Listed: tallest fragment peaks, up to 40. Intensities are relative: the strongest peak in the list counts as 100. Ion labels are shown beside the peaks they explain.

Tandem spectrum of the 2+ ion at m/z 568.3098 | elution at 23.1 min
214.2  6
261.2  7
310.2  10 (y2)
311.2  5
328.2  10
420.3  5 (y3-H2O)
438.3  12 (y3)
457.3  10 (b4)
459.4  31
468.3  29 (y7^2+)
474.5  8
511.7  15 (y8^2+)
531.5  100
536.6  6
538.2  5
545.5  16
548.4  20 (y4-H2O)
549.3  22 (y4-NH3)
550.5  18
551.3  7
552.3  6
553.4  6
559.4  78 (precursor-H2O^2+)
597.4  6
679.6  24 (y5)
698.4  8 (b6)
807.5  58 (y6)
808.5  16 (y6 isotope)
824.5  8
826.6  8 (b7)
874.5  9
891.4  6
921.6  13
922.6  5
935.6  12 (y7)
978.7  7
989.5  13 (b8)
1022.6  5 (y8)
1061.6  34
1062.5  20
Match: LSQQIQQYK, 99%
PTMs: none | Theoretical neutral mass: 1134.6033 Da | Mass error: +1.5 ppm | Intensity explained: 50% | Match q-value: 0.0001 | Protein's organism: Staphylococcus aureus | Neutral mass: 1134.605 Da | Residues the ladder does not order: I5-Q6

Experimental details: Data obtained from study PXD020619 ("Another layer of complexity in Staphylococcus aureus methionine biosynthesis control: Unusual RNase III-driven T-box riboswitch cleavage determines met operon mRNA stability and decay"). Source species: Staphylococcus aureus subsp. aureus str. Newman. Cleavage enzyme: trypsin. The peptide ions were fragmented by CID. Low-resolution MS/MS; allow 0.5 m/z on fragment masses.